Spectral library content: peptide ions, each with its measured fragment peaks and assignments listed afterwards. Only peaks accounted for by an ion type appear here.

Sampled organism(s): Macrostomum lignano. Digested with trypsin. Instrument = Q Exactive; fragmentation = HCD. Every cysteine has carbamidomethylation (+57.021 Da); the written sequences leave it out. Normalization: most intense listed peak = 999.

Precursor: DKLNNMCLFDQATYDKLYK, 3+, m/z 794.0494
101.072	297	Imm-Q
104.053	95	Imm-M
120.081	982	Imm-F
129.102	999	y(1)-H2O
130.086	144	y(1)-NH3
133.043	241	Imm-C(cam)
136.076	502	Imm-Y
147.113	300	y(1)
226.119	316	b(2)-H2O
227.102	92	b(2)-NH3
244.129	164	b(2)
310.176	135	y(2)
339.203	136	b(3)-H2O
342.177	74	LNN internal
357.212	103	b(3)
416.176	71	DQAT internal
423.259	90	y(3)
551.355	123	y(4)
556.783	75	y(9)-NH3(2+)
585.299	87	b(5)
666.383	78	y(5)
829.441	94	y(6)
876.370	94	b(7)
930.498	149	y(7)
989.453	123	b(8)
1001.530	154	y(8)
1112.556	68	y(9)-NH3
1244.608	72	y(10)
Confidence: 99%

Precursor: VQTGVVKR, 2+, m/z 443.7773
101.072	64	Imm-Q
112.087	46	Imm-R-NH3
131.082	19	TG-CO internal
157.109	20	y(1)-H2O
158.093	63	y(1)-NH3
159.077	20	TG internal
175.119	425	y(1)
200.140	46	a(2)
211.108	237	b(2)-NH3
212.102	32	QT-H2O internal
228.135	326	b(2)
228.170	34	VK internal
230.114	26	QT internal
240.135	18	TGV-H2O internal
258.145	53	TGV internal
279.690	45	y(5)(2+)
286.187	47	y(2)-NH3
303.214	68	y(2)
321.208	51	y(6)-H2O(2+)
330.214	58	y(6)(2+)
369.177	25	b(4)-NH3
385.237	212	y(7)-H2O(2+)
385.730	238	y(7)-NH3(2+)
394.243	32	y(7)(2+)
402.283	162	y(3)
434.773	37	prec-H2O(2+)
501.350	51	y(4)
558.373	299	y(5)
641.410	33	y(6)-H2O
642.394	50	y(6)-NH3
659.421	999	y(6)
769.471	34	y(7)-H2O
770.453	106	y(7)-NH3
787.479	104	y(7)
Confidence: 99%

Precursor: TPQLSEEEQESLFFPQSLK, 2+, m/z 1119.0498
101.072	475	Imm-Q
102.055	29	Imm-E
120.081	158	Imm-F
129.102	182	y(1)-H2O
130.086	55	y(1)-NH3
147.113	96	y(1)
171.113	183	a(2)
173.128	52	LS-CO internal
181.097	37	b(2)-H2O
198.124	58	PQ-CO internal
199.071	37	SE-H2O internal
199.108	119	b(2)
201.124	55	LS internal
214.155	69	QL-CO internal
216.098	49	QS internal
217.082	47	SE internal
226.119	468	PQ internal
240.098	29	EQ-H2O internal
241.082	33	EE-H2O internal
242.150	75	QL internal
258.108	45	EQ internal
259.092	45	EE internal
260.197	39	y(2)
295.140	94	PQS-H2O internal
309.156	93	b(3)-H2O
311.171	34	QLS-H2O internal
313.151	149	PQS internal
327.130	31	QES-H2O internal
327.166	201	b(3)
329.181	36	QLS internal
329.218	27	y(3)-H2O
339.202	129	PQL internal
345.140	31	QES internal
346.124	30	SEE internal
347.229	192	y(3)
408.225	94	LFF internal
412.255	75	a(4)
422.241	55	b(4)-H2O
426.235	104	PQLS internal
440.250	192	b(4)
457.276	28	y(4)-H2O
458.223	25	QLSE internal
458.260	33	y(4)-NH3
460.219	28	FPQS internal
475.286	48	y(4)
509.273	60	b(5)-H2O
527.282	70	b(5)
554.330	55	y(5)-H2O
572.341	999	y(5)
638.313	44	b(6)-H2O
656.324	40	b(6)
684.320	28	PQLSEE internal
701.397	36	y(6)-H2O
719.409	272	y(6)
785.371	64	b(7)
866.477	134	y(7)
979.560	42	y(8)
1066.593	94	y(9)
1195.637	57	y(10)
1323.685	37	y(11)
1452.731	27	y(12)
1797.847	26	y(15)
Confidence: 99%

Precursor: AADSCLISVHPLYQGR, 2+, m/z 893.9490
101.071	40	Imm-Q
110.072	211	Imm-H
115.087	137	a(2)
133.043	104	Imm-C(cam)
136.076	65	Imm-Y
143.082	138	b(2)
158.092	54	y(1)-NH3
173.129	70	IS-CO internal
175.119	140	y(1)
183.149	52	PL-CO internal
186.088	60	QG internal
201.123	50	IS internal
203.067	93	DS internal
211.145	72	PL internal
220.075	31	SC-CO internal
232.141	153	y(2)
235.119	47	HP internal
246.127	82	CL-CO internal
248.070	123	SC internal
258.109	162	b(3)
274.103	59	ADS internal
274.121	91	CL internal
292.129	61	YQ internal
324.167	90	SVH internal
327.131	90	b(4)-H2O
345.086	67	DSC-H2O internal
345.140	144	b(4)
360.199	140	y(3)
361.154	166	SCL internal
363.098	89	DSC internal
387.205	54	CLI internal
434.134	40	ADSC internal
474.237	38	SCLI internal
476.181	70	DSCL internal
487.160	57	b(5)-H2O
505.171	131	b(5)
523.263	144	y(4)
528.784	31	y(9)(2+)
529.283	36	y(9)(2+)+i
590.261	69	a(6)
600.243	59	b(6)-H2O
618.256	133	b(6)
636.348	67	y(5)
716.374	68	y(6)-NH3
731.336	57	b(7)
733.400	999	y(6)
870.459	523	y(7)
969.528	161	y(8)
1039.535	48	y(9)-NH3
1054.497	45	b(10)
1056.560	601	y(9)
1169.643	242	y(10)
1282.732	72	y(11)
Confidence: 99%

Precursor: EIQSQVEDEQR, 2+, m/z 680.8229
101.071	877	Imm-Q
102.055	107	a(1)
112.087	58	Imm-R-NH3
158.092	85	y(1)-NH3
175.119	501	y(1)
188.103	57	QS-CO internal
198.087	202	QS-H2O internal
215.139	875	a(2)
216.098	196	QS internal
225.124	291	b(2)-H2O
242.150	138	IQ internal
243.133	126	b(2)
286.152	61	y(2)-NH3
303.178	387	y(2)
326.146	97	QSQ-H2O internal
344.157	83	QSQ internal
353.182	469	b(3)-H2O
371.193	119	b(3)
414.209	57	y(3)-H2O
432.220	406	y(3)
440.214	112	b(4)-H2O
547.247	380	y(4)
550.752	290	y(9)-H2O(2+)
658.280	105	y(5)-H2O
676.290	715	y(5)
775.359	763	y(6)
885.402	91	y(7)-H2O
886.393	166	y(7)-NH3
903.417	257	y(7)
972.435	53	y(8)-H2O
973.429	60	y(8)-NH3
990.449	999	y(8)
1100.498	72	y(9)-H2O
1101.479	144	y(9)-NH3
1118.507	224	y(9)
Confidence: 99%

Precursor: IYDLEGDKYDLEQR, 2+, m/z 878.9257
101.072	77	Imm-Q
102.055	64	Imm-E
136.076	850	Imm-Y
157.109	35	y(1)-H2O
158.093	64	y(1)-NH3
175.119	391	y(1)
201.124	267	DL-CO internal
215.139	107	LE-CO internal
229.119	188	DL internal
240.098	47	EQ-H2O internal
243.134	190	LE internal
244.130	39	DK internal
249.160	599	a(2)
251.102	45	YD-CO internal
258.108	140	EQ internal
277.155	244	b(2)
279.097	188	YD internal
286.151	65	y(2)-NH3
300.155	62	LEG internal
303.178	531	y(2)
358.160	127	DLE internal
371.192	35	LEQ internal
392.182	999	b(3)
432.218	101	y(3)
476.251	39	y(7)(2+)
477.271	41	a(4)
487.255	121	b(4)-H2O
505.265	57	b(4)
521.224	85	YDLE internal
545.305	461	y(4)
562.274	89	y(9)(2+)
617.788	65	y(10)-H2O(2+)
626.792	38	y(10)(2+)
660.332	163	y(5)
683.337	215	y(11)(2+)
740.852	160	y(12)(2+)
822.376	102	y(13)(2+)
823.394	312	y(6)
951.491	285	y(7)
1066.516	59	y(8)
1123.539	328	y(9)
1252.580	102	y(10)
1253.581	105	y(10)+i
1365.658	67	y(11)
Confidence: 99%